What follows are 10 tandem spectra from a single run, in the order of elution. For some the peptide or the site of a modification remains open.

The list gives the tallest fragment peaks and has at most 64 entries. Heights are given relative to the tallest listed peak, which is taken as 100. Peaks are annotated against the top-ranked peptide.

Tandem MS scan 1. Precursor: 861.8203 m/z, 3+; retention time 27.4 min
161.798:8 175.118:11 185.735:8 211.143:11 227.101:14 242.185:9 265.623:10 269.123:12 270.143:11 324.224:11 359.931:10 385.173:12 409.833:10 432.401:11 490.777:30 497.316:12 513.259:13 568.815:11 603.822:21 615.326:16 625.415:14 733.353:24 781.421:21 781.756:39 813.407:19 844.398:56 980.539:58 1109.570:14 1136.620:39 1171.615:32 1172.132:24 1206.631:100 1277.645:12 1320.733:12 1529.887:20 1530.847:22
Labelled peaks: 175.118 is y1, 497.316 is y4, 625.415 is y5, 980.539 is y8, 490.777 is y8^2+, 1109.570 is y9, 1206.631 is y10, 603.822 is y10^2+, 1171.615 is y21^2+, 781.421 is y21^3+, 242.185 is b2, 270.143 is int. PAT, 324.224 is int. PLL, 513.259 is int. PATDK, 781.756 is y21^3+ isotope
Candidate sequences:
1. LKPATDKDGKPLLPEPEEKPKPR	90%
Modified residues: none
Backbone bonds with an ion: 7 of 22
Protein's organism: Homo sapiens
Residues whose order the peaks leave open: L1-K2, P3-L13, P16-E18, P20-P22

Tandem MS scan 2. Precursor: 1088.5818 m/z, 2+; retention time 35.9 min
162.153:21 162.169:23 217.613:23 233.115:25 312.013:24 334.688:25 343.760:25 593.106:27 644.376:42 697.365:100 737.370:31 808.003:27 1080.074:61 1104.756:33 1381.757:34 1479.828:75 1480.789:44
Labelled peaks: 1479.828 is y13, 697.365 is b6, 1080.074 is prec-NH3^2+
Candidate sequences:
1. KREPADVPYQTGQLHPAIR	60%
2. another sequence or form	40%

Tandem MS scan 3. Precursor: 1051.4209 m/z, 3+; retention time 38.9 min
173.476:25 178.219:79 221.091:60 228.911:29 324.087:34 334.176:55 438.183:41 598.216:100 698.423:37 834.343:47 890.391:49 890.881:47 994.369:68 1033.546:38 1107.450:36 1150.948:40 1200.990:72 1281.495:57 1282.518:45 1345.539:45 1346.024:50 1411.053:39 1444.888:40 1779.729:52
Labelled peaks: 438.183 is y3, 598.216 is y4, 834.343 is y6, 994.369 is y7, 1107.450 is y8, 890.391 is y14^2+, 1200.990 is y20^2+, 1345.539 is y22^2+, 221.091 is b2, 334.176 is b3, 1150.948 is b20-H2O^2+
Candidate sequences:
1. YGLEEC(cam)TC(cam)ASSDGKDDKELC(cam)HVC(cam)C(cam)MK	90%
Modified residues: carbamidomethylation on C6, carbamidomethylation on C8, carbamidomethylation on C20, carbamidomethylation on C23 and carbamidomethylation on C24
Backbone bonds with an ion: 10 of 25
Protein's organism: Homo sapiens
Residues whose order the peaks leave open: Y1-G2, E5-C6, T7-D12, G13-E18, H21-V22, C24-K26

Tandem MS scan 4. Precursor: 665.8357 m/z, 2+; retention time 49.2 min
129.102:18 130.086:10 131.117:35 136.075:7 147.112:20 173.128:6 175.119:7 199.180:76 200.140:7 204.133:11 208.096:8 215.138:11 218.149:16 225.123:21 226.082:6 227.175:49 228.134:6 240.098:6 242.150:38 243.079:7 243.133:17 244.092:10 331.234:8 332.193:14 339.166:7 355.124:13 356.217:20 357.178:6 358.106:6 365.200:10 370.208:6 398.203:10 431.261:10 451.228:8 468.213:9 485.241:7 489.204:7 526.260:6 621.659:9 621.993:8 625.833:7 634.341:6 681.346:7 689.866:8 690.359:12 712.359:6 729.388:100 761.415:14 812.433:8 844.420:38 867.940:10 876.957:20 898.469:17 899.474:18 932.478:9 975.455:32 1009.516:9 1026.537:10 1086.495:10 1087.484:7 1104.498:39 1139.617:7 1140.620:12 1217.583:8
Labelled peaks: 147.112 is y1, 204.133 is y2, 332.193 is y3, 431.261 is y4, 729.388 is y7, 365.200 is y7^2+, 844.420 is y8, 975.455 is y9, 1104.498 is y10, 1217.583 is y11, 227.175 is b2, 356.217 is b3, 129.102 is y1-H2O, 130.086 is y1-NH3, 712.359 is y7-NH3, 1086.495 is y10-H2O, 199.180 is a2, 200.140 is int. VQ-CO, 215.138 is int. LE-CO, 225.123 is int. LE-H2O, 228.134 is int. VQ, 243.133 is int. LE, 398.203 is int. PSNV, 489.204 is int. LEMD, 526.260 is int. PSNVQ
Candidate sequences:
1. ILEMDPSNVQGK	99%
Modified residues: none
Backbone bonds with an ion: 9 of 11
Protein's organism: Homo sapiens
Residues whose order the peaks leave open: P6-N8
Likely co-fragmented peptide: LQENLQQLQHSTNQLAK, 3+, precursor 665.02. Ions: 218.149 is y2, 242.150 is b2, 331.234 is y3, 761.415 is y7, 898.469 is y8, 1026.537 is y9, 1139.617 is y10

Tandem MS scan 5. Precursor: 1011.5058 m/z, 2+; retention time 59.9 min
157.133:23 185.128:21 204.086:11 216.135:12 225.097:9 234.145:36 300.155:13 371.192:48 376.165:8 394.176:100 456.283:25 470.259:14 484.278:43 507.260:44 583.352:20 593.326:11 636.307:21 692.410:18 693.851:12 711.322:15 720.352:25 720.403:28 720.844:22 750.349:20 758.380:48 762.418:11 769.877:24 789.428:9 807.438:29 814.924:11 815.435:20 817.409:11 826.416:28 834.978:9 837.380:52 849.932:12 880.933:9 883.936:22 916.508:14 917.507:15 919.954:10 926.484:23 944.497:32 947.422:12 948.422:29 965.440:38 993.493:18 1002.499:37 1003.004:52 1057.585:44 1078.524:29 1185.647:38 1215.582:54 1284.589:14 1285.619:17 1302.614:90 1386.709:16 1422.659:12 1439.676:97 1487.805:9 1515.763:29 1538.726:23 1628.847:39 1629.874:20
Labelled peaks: 234.145 is y2, 394.176 is y3, 507.260 is y4, 636.307 is y5, 750.349 is y6, 837.380 is y7, 965.440 is y8, 1078.524 is y9, 1215.582 is y10, 1302.614 is y11, 1439.676 is y12, 720.352 is y12^2+, 1538.726 is y13, 769.877 is y13^2+, 826.416 is y14^2+, 883.936 is y15^2+, 185.128 is b2, 371.192 is b4, 484.278 is b5, 583.352 is b6, 720.403 is b7, 807.438 is b8, 944.497 is b9, 1057.585 is b10, 1185.647 is b11, 593.326 is b11^2+, 1386.709 is b13, 1515.763 is b14, 758.380 is b14^2+, 1628.847 is b15, 814.924 is b15^2+, 216.135 is y2-H2O, 376.165 is y3-H2O, 947.422 is y8-H2O, 948.422 is y8-NH3, 1284.589 is y11-H2O, 1422.659 is y12-NH3, 817.409 is y14-H2O^2+, 789.428 is b8-H2O, 926.484 is b9-H2O, 157.133 is a2, 456.283 is a5, 692.410 is a7, 916.508 is a9, 1002.499 is prec-H2O^2+, 1003.004 is prec-NH3^2+, 225.097 is int. HS, 300.155 is int. LAD, 917.507 is a9 isotope
Candidate sequences:
1. ALADLVHSHIQSNELC(cam)SK	99%
Modified residues: carbamidomethylation on C16
Backbone bonds with an ion: 15 of 17
Protein's organism: Homo sapiens
Residues whose order the peaks leave open: A1-L2, S17-K18

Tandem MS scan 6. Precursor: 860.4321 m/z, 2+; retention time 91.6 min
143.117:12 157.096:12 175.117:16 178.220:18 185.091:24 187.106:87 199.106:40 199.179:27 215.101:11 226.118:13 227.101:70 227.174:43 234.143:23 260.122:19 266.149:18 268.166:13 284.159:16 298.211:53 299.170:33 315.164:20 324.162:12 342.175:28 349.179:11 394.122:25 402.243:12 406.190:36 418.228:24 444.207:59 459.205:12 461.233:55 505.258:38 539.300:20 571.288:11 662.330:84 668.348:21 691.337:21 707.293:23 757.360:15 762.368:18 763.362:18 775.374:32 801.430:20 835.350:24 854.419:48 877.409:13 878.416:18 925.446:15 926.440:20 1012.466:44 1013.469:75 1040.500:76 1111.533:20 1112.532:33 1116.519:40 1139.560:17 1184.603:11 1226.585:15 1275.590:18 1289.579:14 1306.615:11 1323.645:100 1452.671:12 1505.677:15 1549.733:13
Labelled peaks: 175.117 is y1, 402.243 is y4, 539.300 is y5, 668.348 is y6, 854.419 is y7, 1040.500 is y8, 1139.560 is y9, 1226.585 is y10, 1323.645 is y11, 662.330 is y11^2+, 1452.671 is y12, 1549.733 is y13, 775.374 is y13^2+, 268.166 is b3, 1306.615 is y11-NH3, 143.117 is a2, 266.149 is int. PSV-H2O, 284.159 is int. PSV
Candidate sequences:
1. GLPEPSVWWEHAGVR	99%
Modified residues: none
Backbone bonds with an ion: 11 of 14
Protein's organism: Homo sapiens
Residues whose order the peaks leave open: G1-L2, A12-V14
Likely co-fragmented peptide: GTEFAESADAALQGDPALQDAGDSSR, 3+, precursor 860.39. Ions: 349.179 is y3, 707.293 is y7, 835.350 is y8, 1116.519 is y11

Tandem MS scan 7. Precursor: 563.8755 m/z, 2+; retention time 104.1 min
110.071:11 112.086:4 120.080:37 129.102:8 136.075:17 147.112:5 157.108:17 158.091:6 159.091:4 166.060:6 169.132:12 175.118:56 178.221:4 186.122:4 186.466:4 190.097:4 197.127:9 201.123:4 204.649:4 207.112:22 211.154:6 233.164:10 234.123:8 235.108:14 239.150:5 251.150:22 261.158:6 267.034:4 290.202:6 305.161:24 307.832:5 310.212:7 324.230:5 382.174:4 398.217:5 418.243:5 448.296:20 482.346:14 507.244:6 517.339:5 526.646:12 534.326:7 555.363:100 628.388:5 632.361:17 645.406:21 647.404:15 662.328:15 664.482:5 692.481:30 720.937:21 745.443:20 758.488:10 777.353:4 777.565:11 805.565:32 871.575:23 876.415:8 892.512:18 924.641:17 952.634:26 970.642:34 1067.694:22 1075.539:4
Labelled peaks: 175.118 is y1, 645.406 is y5, 758.488 is y6, 871.575 is y7, 970.642 is y8, 482.346 is b4, 290.202 is b5^2+, 692.481 is b6, 805.565 is b7, 952.634 is b8, 157.108 is y1-H2O, 158.091 is y1-NH3, 305.161 is y2-NH3, 418.243 is y3-NH3, 628.388 is y5-NH3, 239.150 is b2-NH3, 233.164 is b4-NH3^2+, 664.482 is a6, 777.565 is a7, 924.641 is a8, 555.363 is prec-NH3^2+, 261.158 is int. IF, 324.230 is int. LLP, 112.086 is immonium R-NH3, 120.080 is immonium F
Candidate sequences:
1. RVLLPLIFR	99%
Modified residues: none
Backbone bonds with an ion: 8 of 8
Protein's organism: Homo sapiens
Residues whose order the peaks leave open: none

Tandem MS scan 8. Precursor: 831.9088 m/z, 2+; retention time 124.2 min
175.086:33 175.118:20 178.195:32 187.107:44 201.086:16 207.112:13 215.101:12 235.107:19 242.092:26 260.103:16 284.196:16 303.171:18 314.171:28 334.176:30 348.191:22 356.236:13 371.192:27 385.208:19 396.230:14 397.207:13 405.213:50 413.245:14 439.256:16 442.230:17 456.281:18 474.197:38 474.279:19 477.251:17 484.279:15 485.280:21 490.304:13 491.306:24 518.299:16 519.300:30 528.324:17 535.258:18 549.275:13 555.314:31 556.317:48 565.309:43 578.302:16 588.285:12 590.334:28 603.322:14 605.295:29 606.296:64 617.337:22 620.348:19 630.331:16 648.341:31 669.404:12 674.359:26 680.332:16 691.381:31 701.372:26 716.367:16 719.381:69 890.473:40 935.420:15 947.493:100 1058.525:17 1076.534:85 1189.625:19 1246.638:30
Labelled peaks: 175.118 is y1, 1076.534 is y10, 1189.625 is y11, 1246.638 is y12, 474.197 is b5, 1058.525 is y10-H2O
Candidate sequences:
1. (ac)-M(ox)VGAGISTPSGIPDFR	90%
Modified residues: acetylation on the N-terminus and oxidation on M1
Backbone bonds with an ion: 4 of 15
Protein's organism: Homo sapiens
Residues whose order the peaks leave open: M1-A4, S7-F15

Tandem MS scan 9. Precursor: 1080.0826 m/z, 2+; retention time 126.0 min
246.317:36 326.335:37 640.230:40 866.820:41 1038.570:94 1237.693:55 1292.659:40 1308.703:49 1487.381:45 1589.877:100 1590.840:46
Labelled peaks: 1038.570 is y8, 1237.693 is y11, 1308.703 is y12, 1589.877 is y15
Candidate sequences:
1. ALEQQPLAAGAAPPELQWLR	60%
2. another sequence or form	40%

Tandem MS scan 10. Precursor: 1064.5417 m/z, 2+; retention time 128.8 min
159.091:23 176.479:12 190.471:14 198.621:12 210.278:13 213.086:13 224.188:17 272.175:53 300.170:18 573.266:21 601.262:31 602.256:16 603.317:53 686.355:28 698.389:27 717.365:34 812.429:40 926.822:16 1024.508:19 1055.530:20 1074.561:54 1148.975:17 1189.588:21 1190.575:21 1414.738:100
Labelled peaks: 603.317 is y5, 717.365 is y6, 1074.561 is y9, 1189.588 is y10, 1414.738 is y12, 300.170 is b2, 601.262 is b5, 812.429 is y7-H2O, 272.175 is a2, 573.266 is a5, 1055.530 is prec-H2O^2+, 213.086 is int. DP, 698.389 is int. PKDPFL, 159.091 is immonium W
Candidate sequences:
1. WIEDGIPKDPFLNPDLMK	90%
Modified residues: none
Backbone bonds with an ion: 7 of 17
Protein's organism: Homo sapiens
Residues whose order the peaks leave open: W1-I2, E3-G5, P7-K8, P10-L12, P14-K18

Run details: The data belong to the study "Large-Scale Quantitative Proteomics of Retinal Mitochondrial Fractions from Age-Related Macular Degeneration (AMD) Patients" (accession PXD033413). The material is from Homo sapiens. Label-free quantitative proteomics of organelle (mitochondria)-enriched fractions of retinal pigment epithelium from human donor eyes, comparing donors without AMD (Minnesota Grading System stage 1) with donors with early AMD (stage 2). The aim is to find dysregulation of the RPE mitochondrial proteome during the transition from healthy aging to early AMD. Recorded for this sample: material: retinal pigment epithelium, organelle-enriched fraction; clinical group: early AMD (Minnesota Grading System stage 2). Peptides were produced with trypsin as the protease. Measured on Orbitrap Fusion Lumos.